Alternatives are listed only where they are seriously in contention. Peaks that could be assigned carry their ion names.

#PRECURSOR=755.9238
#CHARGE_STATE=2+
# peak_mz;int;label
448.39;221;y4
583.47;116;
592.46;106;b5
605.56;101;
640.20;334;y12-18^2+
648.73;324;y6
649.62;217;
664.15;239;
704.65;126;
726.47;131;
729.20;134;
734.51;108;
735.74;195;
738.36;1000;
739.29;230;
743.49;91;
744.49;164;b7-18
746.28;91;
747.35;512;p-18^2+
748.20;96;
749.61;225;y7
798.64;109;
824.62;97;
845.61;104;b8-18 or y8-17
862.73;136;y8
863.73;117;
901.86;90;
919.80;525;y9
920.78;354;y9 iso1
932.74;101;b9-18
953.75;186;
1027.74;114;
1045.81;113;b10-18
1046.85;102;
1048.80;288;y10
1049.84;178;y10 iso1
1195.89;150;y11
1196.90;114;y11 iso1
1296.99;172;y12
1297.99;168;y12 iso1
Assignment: ITTFEGLTSISLTK - 0.99
Molecular formula: C68H115N15O23; Mass error: +2.7 ppm; Intensity explained: 54%; Protein match: HMA domain-containing protein (SELMODRAFT_451468, D8RBZ2); Protein positions: 96-109; Species: Selaginella moellendorffii; Order not shown by the fragments: I1-T2, S9-I10, S11-K14

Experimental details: Derived from Selaginella moellendorffii. Experimental condition: run type: fraction series; material: green tissue; extract: native protein extract, size exclusion chromatography; fraction: SEC fraction 20. Digestion enzyme: trypsin. The peptides were measured on Orbitrap Fusion Lumos. Fragment masses are of low resolution, good to about 0.5 m/z.